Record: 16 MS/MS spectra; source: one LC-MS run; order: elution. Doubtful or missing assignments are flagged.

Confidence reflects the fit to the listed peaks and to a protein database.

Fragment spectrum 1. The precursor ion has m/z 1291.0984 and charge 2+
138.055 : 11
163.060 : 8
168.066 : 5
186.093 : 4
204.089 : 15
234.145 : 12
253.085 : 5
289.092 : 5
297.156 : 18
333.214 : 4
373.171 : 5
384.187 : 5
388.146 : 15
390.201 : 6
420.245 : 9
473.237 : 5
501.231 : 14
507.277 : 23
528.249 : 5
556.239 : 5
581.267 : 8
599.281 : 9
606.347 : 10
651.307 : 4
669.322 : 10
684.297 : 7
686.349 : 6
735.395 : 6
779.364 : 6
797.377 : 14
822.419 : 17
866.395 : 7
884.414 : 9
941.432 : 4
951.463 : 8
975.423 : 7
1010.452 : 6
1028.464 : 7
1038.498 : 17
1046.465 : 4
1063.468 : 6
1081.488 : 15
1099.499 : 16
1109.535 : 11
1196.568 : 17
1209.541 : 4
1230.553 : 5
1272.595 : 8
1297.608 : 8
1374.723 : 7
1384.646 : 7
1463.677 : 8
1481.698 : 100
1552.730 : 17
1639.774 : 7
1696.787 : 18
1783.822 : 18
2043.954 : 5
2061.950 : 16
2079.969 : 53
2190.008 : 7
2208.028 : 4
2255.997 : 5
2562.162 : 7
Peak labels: y2 at 234.145 | y3 at 333.214 | y4 at 420.245 | y5 at 507.277 | y6 at 606.347 | y7 at 735.395 | y8 at 822.419 | y9 at 951.463 | y10 at 1038.498 | y11 at 1109.535 | y13 at 1297.608 | y15 at 1481.698 | y16 at 1552.730 | y17 at 1639.774 | y18 at 1696.787 | y19 at 1783.822 | y22 at 2079.969 | y23 at 2208.028 | b4 at 373.171 | b5 at 501.231 | b7 at 669.322 | b8 at 797.377 | b9 at 884.414 | b10 at 941.432 | b11 at 1028.464 | b12 at 1099.499 | b13 at 1196.568 | b15 at 1384.646 | y15-H2O at 1463.677 | y22-H2O at 2061.950 | y23-H2O at 2190.008 | b7-H2O at 651.307 | b8-H2O at 779.364 | b9-H2O at 866.395 | b11-H2O at 1010.452 | b12-H2O at 1081.488 | a5 at 473.237 | QPA internal at 297.156 | PAQS internal at 384.187 | SGDQ internal at 388.146
Rank 1: ISGDQPAQSGSAPSTSASESEVSSVSK with an M+1 precursor (prob. 0.99)
Elemental formula: C103H170N30O47; Bond coverage: 21 of 26; Residues the ladder does not order: I1-D4, P6-A7, S26-K27

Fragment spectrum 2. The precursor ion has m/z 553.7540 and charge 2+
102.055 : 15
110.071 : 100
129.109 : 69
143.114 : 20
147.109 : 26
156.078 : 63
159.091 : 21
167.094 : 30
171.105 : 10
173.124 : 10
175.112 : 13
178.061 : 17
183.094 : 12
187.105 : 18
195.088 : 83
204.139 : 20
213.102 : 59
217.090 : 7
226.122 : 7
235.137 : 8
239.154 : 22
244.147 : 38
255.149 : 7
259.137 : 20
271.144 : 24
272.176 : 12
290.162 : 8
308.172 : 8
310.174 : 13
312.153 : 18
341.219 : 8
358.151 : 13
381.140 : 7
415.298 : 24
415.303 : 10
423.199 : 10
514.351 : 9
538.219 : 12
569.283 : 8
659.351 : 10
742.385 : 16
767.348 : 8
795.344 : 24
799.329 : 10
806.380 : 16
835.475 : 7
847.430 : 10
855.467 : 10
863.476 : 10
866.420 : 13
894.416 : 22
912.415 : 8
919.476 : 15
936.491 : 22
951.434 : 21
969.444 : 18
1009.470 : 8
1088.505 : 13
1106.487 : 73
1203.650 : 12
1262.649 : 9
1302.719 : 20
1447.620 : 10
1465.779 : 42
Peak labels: y1 at 156.078 | y2 at 213.102 | y5 at 569.283 | y7 at 799.329 | y8 at 912.415 | y9 at 969.444 | b2 at 195.088 | b3 at 308.172 | b4 at 423.199 | b7 at 795.344 | b8 at 894.416 | b9 at 951.434 | b3-H2O at 290.162 | a2 at 167.094 | a7 at 767.348 | a8 at 866.420 | imm(H) at 110.071 | imm(W) at 159.091
Rank 1: HGLN[Deamidated]DWAVGH (prob. 0.99)
Elemental formula: C49H67N15O15; Bond coverage: 8 of 9; Residues the ladder does not order: W6-A7

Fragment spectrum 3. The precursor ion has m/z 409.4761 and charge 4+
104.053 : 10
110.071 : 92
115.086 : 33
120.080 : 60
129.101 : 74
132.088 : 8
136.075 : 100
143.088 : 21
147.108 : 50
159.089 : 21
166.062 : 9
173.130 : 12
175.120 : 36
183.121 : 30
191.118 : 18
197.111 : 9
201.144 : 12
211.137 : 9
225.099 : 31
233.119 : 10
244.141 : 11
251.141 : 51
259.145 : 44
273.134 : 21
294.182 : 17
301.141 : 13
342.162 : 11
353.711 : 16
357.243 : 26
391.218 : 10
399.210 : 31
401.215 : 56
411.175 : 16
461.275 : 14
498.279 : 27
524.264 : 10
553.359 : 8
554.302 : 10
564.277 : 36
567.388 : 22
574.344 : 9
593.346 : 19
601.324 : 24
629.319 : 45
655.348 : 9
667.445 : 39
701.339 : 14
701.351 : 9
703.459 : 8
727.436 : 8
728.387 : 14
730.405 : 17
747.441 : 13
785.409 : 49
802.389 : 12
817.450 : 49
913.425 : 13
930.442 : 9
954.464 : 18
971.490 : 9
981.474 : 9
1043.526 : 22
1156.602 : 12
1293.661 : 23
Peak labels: y1 at 175.120 | y3 at 401.215 | y4 at 564.277 | y5 at 701.339 | y6 at 802.389 | y7 at 930.442 | y8 at 1043.526 | y9 at 1156.602 | y10 at 1293.661 | y5-H2O++ at 342.162 | y7-NH3 at 913.425 | b5-NH3 at 574.344 | imm(H) at 110.071 | imm(Y) at 136.075
Rank 1: QVLHILQTHYPER with an M+1 precursor (prob. 0.99)
Elemental formula: C74H116N22O20; Bond coverage: 9 of 12; Residues the ladder does not order: Q1-L3, P11-E12

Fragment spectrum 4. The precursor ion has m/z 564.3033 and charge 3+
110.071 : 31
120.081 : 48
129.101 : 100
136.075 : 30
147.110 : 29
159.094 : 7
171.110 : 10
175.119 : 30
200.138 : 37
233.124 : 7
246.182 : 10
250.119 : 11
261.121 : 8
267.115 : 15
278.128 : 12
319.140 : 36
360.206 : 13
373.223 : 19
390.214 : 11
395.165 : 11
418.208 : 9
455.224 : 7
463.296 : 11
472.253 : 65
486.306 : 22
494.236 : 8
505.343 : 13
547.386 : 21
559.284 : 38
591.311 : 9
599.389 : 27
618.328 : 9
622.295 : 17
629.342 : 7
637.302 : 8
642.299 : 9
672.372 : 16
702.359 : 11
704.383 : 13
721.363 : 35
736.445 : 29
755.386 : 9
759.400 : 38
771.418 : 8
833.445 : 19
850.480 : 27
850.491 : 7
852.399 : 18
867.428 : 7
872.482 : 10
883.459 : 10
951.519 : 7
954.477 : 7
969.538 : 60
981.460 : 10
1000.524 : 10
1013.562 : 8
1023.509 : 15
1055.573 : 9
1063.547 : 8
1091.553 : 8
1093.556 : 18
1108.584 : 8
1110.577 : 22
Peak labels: y1 at 175.119 | y4 at 472.253 | y5 at 559.284 | y6 at 672.372 | y7 at 759.400 | y8 at 872.482 | y9 at 969.538 | b5 at 622.295 | b6 at 721.363 | y4-NH3 at 455.224 | y9-H2O at 951.519 | b9-H2O at 1000.524 | a2 at 200.138 | QEH internal at 395.165 | QEHV internal at 494.236 | imm(H) at 110.071
Rank 1: NIQEHVPLSLSPAER with an M+1 precursor (prob. 0.99)
Elemental formula: C73H120N22O24; Bond coverage: 8 of 14; Residues the ladder does not order: N1-H5, P12-E14

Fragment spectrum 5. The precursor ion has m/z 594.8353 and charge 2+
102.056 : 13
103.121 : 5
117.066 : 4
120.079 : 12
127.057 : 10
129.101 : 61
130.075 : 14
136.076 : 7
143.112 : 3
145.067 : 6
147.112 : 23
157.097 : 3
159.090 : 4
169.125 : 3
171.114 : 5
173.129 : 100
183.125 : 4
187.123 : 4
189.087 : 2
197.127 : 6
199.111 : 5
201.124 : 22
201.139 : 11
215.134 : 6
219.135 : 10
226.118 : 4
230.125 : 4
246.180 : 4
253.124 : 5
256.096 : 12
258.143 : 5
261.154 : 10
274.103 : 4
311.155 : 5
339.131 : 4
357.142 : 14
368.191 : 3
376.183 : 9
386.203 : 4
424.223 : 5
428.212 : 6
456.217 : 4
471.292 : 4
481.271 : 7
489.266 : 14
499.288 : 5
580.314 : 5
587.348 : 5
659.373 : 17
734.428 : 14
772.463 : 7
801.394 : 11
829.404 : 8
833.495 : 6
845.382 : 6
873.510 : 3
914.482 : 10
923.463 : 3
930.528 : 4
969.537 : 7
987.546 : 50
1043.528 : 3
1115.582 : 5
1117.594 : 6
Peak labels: y1 at 147.112 | y2 at 261.154 | y3 at 376.183 | y4 at 489.266 | y6 at 659.373 | y7 at 772.463 | y8 at 873.510 | y9 at 930.528 | y10 at 987.546 | b2 at 201.124 | b3 at 258.143 | y1-H2O at 129.101 | y10-H2O at 969.537 | a2 at 173.129 | VG internal at 157.097 | LG internal at 171.114
Rank 1: TVGGTLGIIDNK with an M+1 precursor (prob. 0.99)
Elemental formula: C51H90N14O18; Bond coverage: 9 of 11; Residues the ladder does not order: T1-V2, G7-I8

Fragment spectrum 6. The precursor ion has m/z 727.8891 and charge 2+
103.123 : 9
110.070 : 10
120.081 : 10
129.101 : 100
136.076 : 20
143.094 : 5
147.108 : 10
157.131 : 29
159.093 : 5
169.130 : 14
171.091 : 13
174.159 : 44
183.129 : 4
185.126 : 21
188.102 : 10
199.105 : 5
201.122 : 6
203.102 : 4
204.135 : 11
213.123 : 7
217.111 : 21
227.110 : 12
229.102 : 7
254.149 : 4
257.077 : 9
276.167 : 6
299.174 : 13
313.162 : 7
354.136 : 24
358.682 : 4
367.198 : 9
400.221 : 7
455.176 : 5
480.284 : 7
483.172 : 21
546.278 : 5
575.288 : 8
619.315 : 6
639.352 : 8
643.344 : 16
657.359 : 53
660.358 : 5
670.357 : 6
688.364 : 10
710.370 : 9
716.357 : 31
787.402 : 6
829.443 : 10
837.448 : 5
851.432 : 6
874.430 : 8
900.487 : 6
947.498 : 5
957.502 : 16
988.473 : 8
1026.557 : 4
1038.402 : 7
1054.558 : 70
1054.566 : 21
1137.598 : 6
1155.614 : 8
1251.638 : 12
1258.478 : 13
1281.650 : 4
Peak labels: y2 at 204.135 | y3 at 367.198 | y4 at 480.284 | y5 at 643.344 | y7 at 829.443 | y8 at 900.487 | y9 at 957.502 | y10 at 1054.558 | y11 at 1155.614 | b2 at 185.126 | b3 at 299.174 | b4 at 400.221 | y1-H2O at 129.101 | y11-H2O at 1137.598 | y12-H2O at 1251.638 | a2 at 157.131 | imm(Y) at 136.076
Rank 1: ALNTPGASVYLYGK with an M+1 precursor (prob. 0.99)
Elemental formula: C67H104N16O20; Bond coverage: 10 of 13; Residues the ladder does not order: A1-L2, S8-V9, G13-K14

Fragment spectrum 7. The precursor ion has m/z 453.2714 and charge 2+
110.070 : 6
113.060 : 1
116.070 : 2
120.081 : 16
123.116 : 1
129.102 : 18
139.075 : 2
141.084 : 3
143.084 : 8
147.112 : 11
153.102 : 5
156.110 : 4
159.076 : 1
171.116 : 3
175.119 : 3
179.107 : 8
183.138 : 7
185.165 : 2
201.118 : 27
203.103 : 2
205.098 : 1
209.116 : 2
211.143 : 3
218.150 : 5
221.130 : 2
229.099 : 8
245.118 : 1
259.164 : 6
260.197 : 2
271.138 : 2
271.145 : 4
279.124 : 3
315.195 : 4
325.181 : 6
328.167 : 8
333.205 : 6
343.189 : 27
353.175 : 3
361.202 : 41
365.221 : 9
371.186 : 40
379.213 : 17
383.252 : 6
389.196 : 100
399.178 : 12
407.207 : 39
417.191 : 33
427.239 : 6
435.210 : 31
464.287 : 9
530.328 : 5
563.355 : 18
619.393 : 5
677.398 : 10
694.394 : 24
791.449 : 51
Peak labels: y1 at 147.112 | y2 at 218.150 | y3 at 365.221 | y4 at 464.287 | y5 at 563.355 | y6 at 694.394 | y7 at 791.449 | b2 at 211.143 | y1-H2O at 129.102 | PMV internal at 328.167 | PMVV internal at 427.239 | imm(F) at 120.081
Rank 1: IPMVVFAK with an M+1 precursor (prob. 0.99)
Elemental formula: C44H73N9O9S; Bond coverage: 7 of 7; Residues the ladder does not order: none

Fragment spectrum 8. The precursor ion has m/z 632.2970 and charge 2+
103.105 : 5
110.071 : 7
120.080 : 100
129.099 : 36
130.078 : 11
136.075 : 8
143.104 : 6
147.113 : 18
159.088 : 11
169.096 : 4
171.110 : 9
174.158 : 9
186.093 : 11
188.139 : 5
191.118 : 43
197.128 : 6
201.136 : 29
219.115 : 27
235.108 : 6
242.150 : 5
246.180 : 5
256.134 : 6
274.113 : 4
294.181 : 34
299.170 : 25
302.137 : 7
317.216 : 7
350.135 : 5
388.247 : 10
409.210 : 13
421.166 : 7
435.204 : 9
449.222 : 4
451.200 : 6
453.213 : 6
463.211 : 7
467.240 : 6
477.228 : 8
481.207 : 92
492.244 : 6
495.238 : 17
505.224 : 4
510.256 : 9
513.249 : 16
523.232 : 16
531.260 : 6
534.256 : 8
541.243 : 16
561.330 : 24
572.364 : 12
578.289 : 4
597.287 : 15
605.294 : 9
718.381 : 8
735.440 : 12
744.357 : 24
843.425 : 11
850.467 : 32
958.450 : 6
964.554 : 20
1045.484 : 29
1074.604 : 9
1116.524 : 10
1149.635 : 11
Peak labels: y1 at 147.113 | y2 at 294.181 | y3 at 409.210 | y4 at 510.256 | y5 at 597.287 | y6 at 744.357 | y7 at 843.425 | y8 at 958.450 | y9 at 1045.484 | y10 at 1116.524 | b2 at 219.115 | b4 at 421.166 | y4-H2O at 492.244 | a2 at 191.118 | SDV internal at 302.137 | imm(F) at 120.080
Rank 1: FASDVFSTN[Deamidated]FK (prob. 0.99)
Elemental formula: C59H82N12O19; Bond coverage: 10 of 10; Residues the ladder does not order: none

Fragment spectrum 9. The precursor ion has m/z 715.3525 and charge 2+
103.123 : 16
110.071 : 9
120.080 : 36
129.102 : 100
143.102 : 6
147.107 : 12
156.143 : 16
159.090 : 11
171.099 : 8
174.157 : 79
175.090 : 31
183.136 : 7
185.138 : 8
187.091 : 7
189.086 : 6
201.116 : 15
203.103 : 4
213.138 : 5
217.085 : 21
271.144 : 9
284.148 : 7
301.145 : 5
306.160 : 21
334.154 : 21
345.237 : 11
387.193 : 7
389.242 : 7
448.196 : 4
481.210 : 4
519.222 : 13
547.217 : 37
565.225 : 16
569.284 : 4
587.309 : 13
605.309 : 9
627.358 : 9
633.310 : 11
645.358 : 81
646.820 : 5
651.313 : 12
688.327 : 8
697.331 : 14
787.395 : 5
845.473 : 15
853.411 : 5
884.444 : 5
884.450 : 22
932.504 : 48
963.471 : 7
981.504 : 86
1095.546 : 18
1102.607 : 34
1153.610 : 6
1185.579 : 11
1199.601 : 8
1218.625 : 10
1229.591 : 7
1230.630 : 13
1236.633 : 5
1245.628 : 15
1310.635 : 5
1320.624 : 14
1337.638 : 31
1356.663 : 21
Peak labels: y6 at 787.395 | y7 at 884.450 | y8 at 981.504 | y9 at 1095.546 | b2 at 334.154 | b3 at 448.196 | y1-H2O at 129.102 | a2 at 306.160 | PPTQYT internal at 688.327 | imm(F) at 120.080 | imm(W) at 159.090
Rank 1: FWNPPTQYTFK with an M+1 precursor (prob. 0.75)

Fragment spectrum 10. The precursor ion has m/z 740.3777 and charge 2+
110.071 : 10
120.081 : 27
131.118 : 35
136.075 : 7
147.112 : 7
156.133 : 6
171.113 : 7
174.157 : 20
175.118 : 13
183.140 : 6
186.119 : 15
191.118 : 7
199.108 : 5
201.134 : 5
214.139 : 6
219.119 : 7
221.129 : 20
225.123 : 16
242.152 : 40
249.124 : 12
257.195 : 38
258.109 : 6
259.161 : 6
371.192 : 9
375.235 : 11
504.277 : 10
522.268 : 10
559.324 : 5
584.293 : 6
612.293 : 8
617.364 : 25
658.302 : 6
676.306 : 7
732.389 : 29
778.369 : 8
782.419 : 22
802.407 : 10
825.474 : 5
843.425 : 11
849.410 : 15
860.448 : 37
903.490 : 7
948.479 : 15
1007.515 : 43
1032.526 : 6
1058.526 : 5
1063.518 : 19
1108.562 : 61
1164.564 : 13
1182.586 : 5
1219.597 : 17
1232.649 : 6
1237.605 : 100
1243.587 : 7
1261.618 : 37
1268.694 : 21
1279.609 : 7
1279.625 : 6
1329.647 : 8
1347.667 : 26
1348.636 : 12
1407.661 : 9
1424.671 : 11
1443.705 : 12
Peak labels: y1 at 175.118 | y3 at 375.235 | y4 at 504.277 | y5 at 617.364 | y6 at 732.389 | y7 at 860.448 | y8 at 1007.515 | y9 at 1108.562 | y10 at 1237.605 | b2 at 242.152 | b3 at 371.192 | y7-NH3 at 843.425 | y10-H2O at 1219.597 | y11-NH3 at 1348.636 | b2-NH3 at 225.123 | TF-CO internal at 221.129 | TF internal at 249.124 | QE internal at 258.109 | imm(F) at 120.081
Rank 1: LQETFQDLESLR with an M+1 precursor (prob. 0.99)
Elemental formula: C64H103N17O23; Bond coverage: 9 of 11; Residues the ladder does not order: L1-Q2, S10-L11

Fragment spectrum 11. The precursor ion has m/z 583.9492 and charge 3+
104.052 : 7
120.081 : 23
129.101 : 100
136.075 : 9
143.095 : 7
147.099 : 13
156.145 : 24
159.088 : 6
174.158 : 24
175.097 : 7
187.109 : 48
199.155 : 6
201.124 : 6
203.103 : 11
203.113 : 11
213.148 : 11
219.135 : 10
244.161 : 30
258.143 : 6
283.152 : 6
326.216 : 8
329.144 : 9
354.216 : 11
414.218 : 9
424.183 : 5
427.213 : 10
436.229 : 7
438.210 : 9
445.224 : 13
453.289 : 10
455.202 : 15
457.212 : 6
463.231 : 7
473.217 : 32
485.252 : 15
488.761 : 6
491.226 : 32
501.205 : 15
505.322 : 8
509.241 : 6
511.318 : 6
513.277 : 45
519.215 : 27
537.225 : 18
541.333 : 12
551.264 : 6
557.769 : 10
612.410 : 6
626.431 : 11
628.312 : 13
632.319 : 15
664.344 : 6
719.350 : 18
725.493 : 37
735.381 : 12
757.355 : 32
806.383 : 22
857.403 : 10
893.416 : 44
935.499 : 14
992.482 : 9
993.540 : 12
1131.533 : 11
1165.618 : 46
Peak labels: y3 at 485.252 | y4 at 632.319 | y5 at 719.350 | y6 at 806.383 | y7 at 893.416 | y8 at 992.482 | b6 at 628.312 | b7 at 757.355 | y7-H2O++ at 438.210 | b9-H2O++ at 463.231 | PVME internal at 457.212 | imm(M) at 104.052 | imm(F) at 120.081 | imm(Y) at 136.075
Rank 1: DGKPVMEVSSSFFYR with an M+1 precursor (prob. 0.99)
Elemental formula: C79H117N19O24S; Bond coverage: 7 of 14; Residues the ladder does not order: D1-M6, F13-R15

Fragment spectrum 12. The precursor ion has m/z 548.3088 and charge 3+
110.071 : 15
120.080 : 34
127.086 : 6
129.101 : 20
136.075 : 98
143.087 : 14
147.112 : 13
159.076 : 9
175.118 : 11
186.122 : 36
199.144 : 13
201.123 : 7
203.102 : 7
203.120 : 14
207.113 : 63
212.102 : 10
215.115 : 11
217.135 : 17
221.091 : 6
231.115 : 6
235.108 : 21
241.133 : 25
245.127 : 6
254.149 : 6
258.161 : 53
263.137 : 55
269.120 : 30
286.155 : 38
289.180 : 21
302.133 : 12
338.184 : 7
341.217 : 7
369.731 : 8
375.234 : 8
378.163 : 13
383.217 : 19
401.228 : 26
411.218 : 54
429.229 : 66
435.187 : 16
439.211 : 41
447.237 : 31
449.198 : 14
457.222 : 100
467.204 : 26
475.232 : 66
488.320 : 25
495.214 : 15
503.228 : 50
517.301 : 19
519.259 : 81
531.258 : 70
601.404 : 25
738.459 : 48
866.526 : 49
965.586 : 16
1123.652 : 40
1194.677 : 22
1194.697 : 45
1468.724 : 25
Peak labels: y1 at 175.118 | y3 at 375.234 | y4 at 488.320 | y5 at 601.404 | y6 at 738.459 | y6++ at 369.731 | y7 at 866.526 | y8 at 965.586 | y10 at 1123.652 | y11 at 1194.697 | b2 at 235.108 | b5 at 519.259 | a2 at 207.113 | imm(H) at 110.071 | imm(Y) at 136.075
Rank 1: AYNVASAVQHILSLR with an M+1 precursor (prob. 0.98)
Elemental formula: C73H120N22O21; Bond coverage: 10 of 14; Residues the ladder does not order: A1-Y2, N3-V4, S6-A7, S13-L14

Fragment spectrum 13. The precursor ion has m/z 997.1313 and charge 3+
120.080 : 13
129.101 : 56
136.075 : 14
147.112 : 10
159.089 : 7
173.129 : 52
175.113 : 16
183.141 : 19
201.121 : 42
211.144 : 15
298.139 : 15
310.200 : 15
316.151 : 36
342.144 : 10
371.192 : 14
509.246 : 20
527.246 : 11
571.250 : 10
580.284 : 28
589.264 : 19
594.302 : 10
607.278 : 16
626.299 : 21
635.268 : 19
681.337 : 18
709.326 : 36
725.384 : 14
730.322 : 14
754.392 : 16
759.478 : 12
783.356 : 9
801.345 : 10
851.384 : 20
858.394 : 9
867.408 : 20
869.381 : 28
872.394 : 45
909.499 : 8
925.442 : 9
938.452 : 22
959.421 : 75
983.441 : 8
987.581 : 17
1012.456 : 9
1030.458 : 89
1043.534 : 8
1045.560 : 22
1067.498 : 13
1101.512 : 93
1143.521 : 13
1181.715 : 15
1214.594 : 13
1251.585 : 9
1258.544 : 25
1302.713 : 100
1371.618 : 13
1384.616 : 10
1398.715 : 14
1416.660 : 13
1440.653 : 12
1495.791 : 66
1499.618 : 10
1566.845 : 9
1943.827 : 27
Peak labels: y4 at 509.246 | y5 at 580.284 | y6 at 709.326 | y7 at 872.394 | y8 at 959.421 | y9 at 1030.458 | y10 at 1101.512 | y11 at 1214.594 | y13 at 1416.660 | y24++ at 1251.585 | b2 at 201.121 | b7 at 730.322 | b9 at 858.394 | b12 at 1143.521 | b13 at 1258.544 | b14 at 1371.618 | y9-H2O at 1012.456 | b4-H2O at 371.192 | b8-H2O at 783.356 | b15-H2O at 1440.653 | a2 at 173.129 | DIS-H2O internal at 298.139 | DIS internal at 316.151 | imm(Y) at 136.075
Rank 1: LSSTPEDAGN[Deamidated]GIDISLDSLAASYEAGNYR with an M+2 precursor (prob. 0.90)
Elemental formula: C126H195N33O51; Bond coverage: 16 of 28; Residues the ladder does not order: L1-S2, S3-P5, E6-D7, A8-G9, N10-I12, S15-L16, D17-S18, G26-R29

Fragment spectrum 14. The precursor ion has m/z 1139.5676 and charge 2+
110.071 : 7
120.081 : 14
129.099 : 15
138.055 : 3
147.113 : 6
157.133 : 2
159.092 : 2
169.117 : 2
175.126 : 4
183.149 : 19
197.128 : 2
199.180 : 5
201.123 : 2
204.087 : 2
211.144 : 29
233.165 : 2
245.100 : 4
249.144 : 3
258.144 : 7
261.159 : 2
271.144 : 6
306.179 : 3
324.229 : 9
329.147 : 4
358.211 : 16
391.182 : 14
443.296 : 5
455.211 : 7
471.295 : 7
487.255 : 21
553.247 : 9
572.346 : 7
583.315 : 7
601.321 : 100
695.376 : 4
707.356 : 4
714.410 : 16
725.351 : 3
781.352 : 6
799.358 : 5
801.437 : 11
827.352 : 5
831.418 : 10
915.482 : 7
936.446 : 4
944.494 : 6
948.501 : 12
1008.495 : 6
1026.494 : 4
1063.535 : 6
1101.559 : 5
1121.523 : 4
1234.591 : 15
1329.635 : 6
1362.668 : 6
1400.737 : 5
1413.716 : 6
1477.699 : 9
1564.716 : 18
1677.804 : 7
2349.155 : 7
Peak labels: y1 at 147.113 | y3 at 391.182 | y5 at 601.321 | y6 at 714.410 | y7 at 801.437 | y8 at 948.501 | y9 at 1063.535 | y11 at 1234.591 | y12 at 1362.668 | y13 at 1477.699 | y14 at 1564.716 | y15 at 1677.804 | b2 at 211.144 | b3 at 324.229 | b4 at 471.295 | b8 at 915.482 | b12 at 1329.635 | y2-H2O at 258.144 | y5-H2O at 583.315 | a2 at 183.149 | IS internal at 201.123 | IF-CO internal at 233.165 | IF internal at 261.159 | PIF internal at 358.211 | PIDE internal at 455.211 | PIFE internal at 487.255 | imm(F) at 120.081
Rank 1: LPIFEISDQGNDFSLPIDEK with an M+1 precursor (prob. 0.99)
Elemental formula: C103H157N23O35; Bond coverage: 15 of 19; Residues the ladder does not order: L1-P2, G10-N11, P16-I17, D18-E19

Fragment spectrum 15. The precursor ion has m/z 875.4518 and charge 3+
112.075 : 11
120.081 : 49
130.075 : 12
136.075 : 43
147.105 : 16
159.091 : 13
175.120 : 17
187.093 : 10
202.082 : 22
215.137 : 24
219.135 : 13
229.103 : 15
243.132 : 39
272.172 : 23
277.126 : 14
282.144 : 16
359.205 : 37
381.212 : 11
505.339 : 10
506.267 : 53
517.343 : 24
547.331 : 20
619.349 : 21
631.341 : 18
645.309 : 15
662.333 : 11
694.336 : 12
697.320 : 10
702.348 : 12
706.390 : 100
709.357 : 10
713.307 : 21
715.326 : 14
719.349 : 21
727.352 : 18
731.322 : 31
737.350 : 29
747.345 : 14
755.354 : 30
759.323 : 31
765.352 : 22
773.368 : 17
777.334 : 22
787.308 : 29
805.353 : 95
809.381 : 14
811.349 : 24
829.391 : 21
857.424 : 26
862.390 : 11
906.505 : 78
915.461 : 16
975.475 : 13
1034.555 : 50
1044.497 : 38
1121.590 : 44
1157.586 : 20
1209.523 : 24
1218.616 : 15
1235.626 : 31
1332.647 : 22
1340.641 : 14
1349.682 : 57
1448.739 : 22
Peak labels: y1 at 175.120 | y2 at 272.172 | y3 at 359.205 | y4 at 506.267 | y5 at 619.349 | y6 at 706.390 | y8 at 906.505 | y9 at 1034.555 | y10 at 1121.590 | y11 at 1235.626 | y12 at 1349.682 | y13 at 1448.739 | b2 at 243.132 | b7 at 715.326 | b8 at 862.390 | b9 at 975.475 | y11-NH3 at 1218.616 | y12-NH3 at 1332.647 | b7-H2O at 697.320 | b10-H2O at 1044.497 | b11-H2O at 1157.586 | a2 at 215.137 | NS internal at 202.082 | imm(F) at 120.081
Rank 1: LEANAESFLSIVNNSQTVSIFSPR with an M+1 precursor (prob. 0.99)
Elemental formula: C115H183N31O39; Bond coverage: 16 of 23; Residues the ladder does not order: L1-E2, A3-S7, S10-I11, T17-V18

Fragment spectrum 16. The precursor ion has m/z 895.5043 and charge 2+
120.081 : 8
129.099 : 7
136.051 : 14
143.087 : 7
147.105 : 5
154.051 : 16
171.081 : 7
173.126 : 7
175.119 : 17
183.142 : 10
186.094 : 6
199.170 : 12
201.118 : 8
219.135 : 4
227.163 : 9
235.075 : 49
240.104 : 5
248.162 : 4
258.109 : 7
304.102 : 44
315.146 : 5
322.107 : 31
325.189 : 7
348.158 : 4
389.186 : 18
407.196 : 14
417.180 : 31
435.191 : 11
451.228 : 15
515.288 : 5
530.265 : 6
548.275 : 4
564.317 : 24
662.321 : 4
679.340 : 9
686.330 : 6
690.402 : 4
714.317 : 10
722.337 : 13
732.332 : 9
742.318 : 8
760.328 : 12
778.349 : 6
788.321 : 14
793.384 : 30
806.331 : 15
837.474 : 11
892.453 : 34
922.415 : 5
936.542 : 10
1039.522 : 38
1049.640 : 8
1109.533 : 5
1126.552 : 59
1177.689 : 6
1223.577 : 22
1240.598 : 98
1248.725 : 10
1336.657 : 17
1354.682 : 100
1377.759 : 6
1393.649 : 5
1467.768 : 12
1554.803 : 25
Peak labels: y2 at 248.162 | y6 at 690.402 | y7 at 837.474 | y8 at 936.542 | y9 at 1049.640 | y10 at 1177.689 | y11 at 1248.725 | y12 at 1377.759 | imm(F) at 120.081
Rank 1: LLGQEAQLVFDTLITK with an M+1 precursor (prob. 0.60) / LLGQ[Deamidated]EAQLVFDTLITK (prob. 0.30)
A deamidated peptide is hard to tell from a heavier isotope of the unmodified one.

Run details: Proteolysis: trypsin.